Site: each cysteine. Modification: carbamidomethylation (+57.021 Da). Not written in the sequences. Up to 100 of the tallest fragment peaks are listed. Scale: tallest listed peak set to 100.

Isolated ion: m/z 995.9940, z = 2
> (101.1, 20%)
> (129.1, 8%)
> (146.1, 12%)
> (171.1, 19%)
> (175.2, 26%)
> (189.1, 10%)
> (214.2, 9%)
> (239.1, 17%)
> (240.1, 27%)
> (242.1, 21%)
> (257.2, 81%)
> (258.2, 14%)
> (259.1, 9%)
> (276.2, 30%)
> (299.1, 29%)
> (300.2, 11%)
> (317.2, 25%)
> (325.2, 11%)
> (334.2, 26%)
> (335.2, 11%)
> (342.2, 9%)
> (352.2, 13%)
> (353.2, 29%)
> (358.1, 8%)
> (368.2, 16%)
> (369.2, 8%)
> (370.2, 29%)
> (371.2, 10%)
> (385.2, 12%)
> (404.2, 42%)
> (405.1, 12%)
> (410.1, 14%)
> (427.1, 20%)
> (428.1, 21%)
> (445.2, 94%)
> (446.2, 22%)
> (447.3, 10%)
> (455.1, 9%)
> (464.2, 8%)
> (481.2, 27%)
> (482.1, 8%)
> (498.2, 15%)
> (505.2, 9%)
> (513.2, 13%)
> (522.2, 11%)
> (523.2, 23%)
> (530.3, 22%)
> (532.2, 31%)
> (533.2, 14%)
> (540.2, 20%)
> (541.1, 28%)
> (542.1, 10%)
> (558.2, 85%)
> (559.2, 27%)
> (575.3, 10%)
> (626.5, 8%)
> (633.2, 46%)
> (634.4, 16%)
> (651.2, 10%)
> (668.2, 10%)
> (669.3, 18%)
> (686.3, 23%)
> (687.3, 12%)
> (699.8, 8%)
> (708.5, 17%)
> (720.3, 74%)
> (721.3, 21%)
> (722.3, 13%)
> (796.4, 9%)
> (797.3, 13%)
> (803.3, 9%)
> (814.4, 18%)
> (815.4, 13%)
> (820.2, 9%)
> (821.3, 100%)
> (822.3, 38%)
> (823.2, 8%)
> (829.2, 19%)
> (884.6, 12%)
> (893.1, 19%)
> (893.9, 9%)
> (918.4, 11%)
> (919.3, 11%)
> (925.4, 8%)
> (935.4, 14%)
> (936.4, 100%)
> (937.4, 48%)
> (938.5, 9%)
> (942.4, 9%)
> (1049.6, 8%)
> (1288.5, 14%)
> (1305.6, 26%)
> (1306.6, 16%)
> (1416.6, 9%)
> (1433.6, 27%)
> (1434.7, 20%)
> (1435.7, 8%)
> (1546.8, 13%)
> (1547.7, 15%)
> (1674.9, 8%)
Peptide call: STQQLQQQLN(+0.98)TSTQQTR
Reliability: favoured, 70%
Competing matches: STQQLQQQLNTSTQ(+0.98)QTR [outside chance, 15%]; STQQLQQQLNTSTQQ(+0.98)TR [outside chance, 15%]
These differ only in where the modification sits.
Observed mass: 1989.973 Da
What each peak is (top candidate): y1+ 175.2; b2+ 189.1; y2+ 276.2; b3-H2O+ 299.1; b3+ 317.2; y3+ 404.2; y3+ iso1 405.1; b4-H2O+ 427.1; b4-NH3+ 428.1; b4+ 445.2; b4+ iso1 446.2; a5+ 530.3; y4+ 532.2; y4+ iso1 533.2; b5-H2O+ 540.2; b5-NH3+ 541.1; b5-NH3+ iso1 542.1; b5+ 558.2; b5+ iso1 559.2; y5+ 633.2; y5+ iso1 634.4; b6-H2O+ 668.2; b6-NH3+ 669.3; b6+ 686.3; b6+ iso1 687.3; y6+ 720.3; y6+ iso1 721.3; b7-NH3+ 797.3; y7-H2O+ 803.3; b7+ 814.4; y7+ 821.3; y7+ iso1 822.3; y8-H2O+ 918.4; b8-NH3+ 925.4; y8+ 936.4; y8+ iso1 937.4; b8+ 942.4; y9+ 1049.6; y11+ 1305.6; y11+ iso1 1306.6; y12-NH3+ 1416.6; y12+ 1433.6; y12+ iso1 1434.7; y13+ 1546.8; y13+ iso1 1547.7; y14+ 1674.9

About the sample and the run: The protease used was trypsin. The peptide ions were fragmented by HCD. Fragments were measured at unit resolution, so match them within 0.5 m/z.